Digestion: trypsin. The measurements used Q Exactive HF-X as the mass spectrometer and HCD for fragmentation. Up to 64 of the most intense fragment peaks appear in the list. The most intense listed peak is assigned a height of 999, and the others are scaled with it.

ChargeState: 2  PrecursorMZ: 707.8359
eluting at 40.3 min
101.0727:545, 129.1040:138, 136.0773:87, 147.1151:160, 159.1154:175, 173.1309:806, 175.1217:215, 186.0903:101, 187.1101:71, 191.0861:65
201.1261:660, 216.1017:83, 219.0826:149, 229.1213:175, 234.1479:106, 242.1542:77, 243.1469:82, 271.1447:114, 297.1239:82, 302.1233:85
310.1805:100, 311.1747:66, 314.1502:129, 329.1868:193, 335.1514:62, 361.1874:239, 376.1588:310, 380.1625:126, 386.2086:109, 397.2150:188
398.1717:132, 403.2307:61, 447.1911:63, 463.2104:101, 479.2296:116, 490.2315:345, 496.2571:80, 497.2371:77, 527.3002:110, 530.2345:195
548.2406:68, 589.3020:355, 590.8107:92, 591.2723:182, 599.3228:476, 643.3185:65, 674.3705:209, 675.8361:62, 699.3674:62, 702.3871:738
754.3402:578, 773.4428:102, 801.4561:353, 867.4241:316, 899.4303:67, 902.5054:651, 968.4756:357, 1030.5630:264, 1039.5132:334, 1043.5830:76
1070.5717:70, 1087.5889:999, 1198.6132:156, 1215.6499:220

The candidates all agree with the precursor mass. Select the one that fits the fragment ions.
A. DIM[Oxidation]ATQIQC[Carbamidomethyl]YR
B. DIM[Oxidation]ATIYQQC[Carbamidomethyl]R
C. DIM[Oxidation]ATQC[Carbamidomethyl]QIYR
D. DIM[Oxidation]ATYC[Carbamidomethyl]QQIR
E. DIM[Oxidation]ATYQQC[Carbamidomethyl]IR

Candidate B: DIM[Oxidation]ATIYQQC[Carbamidomethyl]R.

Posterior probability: 0.99
Ions assigned:
101.0727  Q immonium
136.0773  Y immonium
175.1217  y1
201.1261  a2
229.1213  b2
335.1514  y2
376.1588  b3
447.1911  b4
463.2104  y3
530.2345  b5-H2O
548.2406  b5
591.2723  y4
643.3185  b6-H2O
675.8361  parent-CH4SO 2+
754.3402  y5
867.4241  y6
968.4756  y7
1039.5132  y8